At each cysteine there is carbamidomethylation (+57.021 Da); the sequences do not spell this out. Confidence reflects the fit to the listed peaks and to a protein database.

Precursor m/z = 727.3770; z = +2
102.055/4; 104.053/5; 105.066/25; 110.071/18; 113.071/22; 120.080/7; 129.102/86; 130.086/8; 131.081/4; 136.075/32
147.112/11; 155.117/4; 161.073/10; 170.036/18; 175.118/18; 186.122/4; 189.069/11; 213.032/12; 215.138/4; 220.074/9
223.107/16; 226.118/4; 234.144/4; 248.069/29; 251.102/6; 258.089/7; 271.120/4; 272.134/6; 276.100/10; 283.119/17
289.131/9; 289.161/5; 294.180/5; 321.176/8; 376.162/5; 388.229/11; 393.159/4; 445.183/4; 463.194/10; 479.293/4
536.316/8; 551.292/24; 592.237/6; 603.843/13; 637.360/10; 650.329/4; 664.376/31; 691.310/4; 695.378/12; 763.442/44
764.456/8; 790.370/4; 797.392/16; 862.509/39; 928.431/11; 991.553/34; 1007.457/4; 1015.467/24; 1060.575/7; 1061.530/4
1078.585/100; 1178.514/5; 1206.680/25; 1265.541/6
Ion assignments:
y1 175.118
y2 289.161
y3 388.229
y4 551.292
y5 664.376
y6 763.442
y7 862.509
y8 991.553
y9 1078.585
y10 1206.680
y10++ 603.843
b2 248.069
b3 376.162
b4 463.194
b5 592.237
b6 691.310
b7 790.370
y2-NH3 272.134
y9-H2O 1060.575
b4-H2O 445.183
a2 220.074
internal-CK 289.131
imm(E) 102.055
imm(Y) 136.075
Rank 1: SCKSEVVLYVNR
Certainty: 99%
Modified residues: only the fixed ones; Theoretical neutral mass: 1452.7395 Da; Precursor mass error: -0.0 ppm; Bonds covered: 10 of 11; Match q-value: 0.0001; Measured neutral mass: 1452.739 Da; Stretches of unproven order: S1-C2

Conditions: Species listed for the study: Aedes aegypti and Dengue virus. Cleaved with trypsin.